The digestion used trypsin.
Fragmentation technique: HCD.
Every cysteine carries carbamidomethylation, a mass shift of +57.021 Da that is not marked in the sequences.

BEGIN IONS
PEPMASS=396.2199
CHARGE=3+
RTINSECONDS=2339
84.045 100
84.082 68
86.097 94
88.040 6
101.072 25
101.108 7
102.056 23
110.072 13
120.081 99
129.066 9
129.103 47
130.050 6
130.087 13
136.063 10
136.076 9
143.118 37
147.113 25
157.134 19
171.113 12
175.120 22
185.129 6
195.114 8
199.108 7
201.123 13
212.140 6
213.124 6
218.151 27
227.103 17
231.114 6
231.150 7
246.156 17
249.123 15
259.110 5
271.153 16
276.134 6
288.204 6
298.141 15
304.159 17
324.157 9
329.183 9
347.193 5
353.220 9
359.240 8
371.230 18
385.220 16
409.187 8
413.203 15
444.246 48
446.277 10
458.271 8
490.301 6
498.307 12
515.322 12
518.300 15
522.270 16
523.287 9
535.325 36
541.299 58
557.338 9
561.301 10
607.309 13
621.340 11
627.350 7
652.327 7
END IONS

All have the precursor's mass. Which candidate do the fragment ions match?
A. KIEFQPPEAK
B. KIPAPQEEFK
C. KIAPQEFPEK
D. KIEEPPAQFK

A - KIEFQPPEAK. b and y ion matches: 8 for A, 1 for B, 1 for C and 2 for D.

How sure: 0.99
Explained peaks: 147.113 is y1 | 218.151 is y2 | 347.193 is y3 | 444.246 is y4 | 541.299 is y5 | 271.153 is y5^2 | 371.230 is b3 | 518.300 is b4 | 129.103 is y1-H2O | 130.087 is y1-NH3 | 201.123 is y2-NH3 | 329.183 is y3-H2O | 523.287 is y5-H2O | 652.327 is y6-NH3 | 353.220 is b3-H2O | 101.108 is a1 | 490.301 is a4 | 298.141 is internal PEA | 324.157 is internal PPE | 84.045 is imm E-H2O | 84.082 is imm K-NH3 | 86.097 is imm L/I | 101.072 is imm Q | 102.056 is imm E | 120.081 is imm F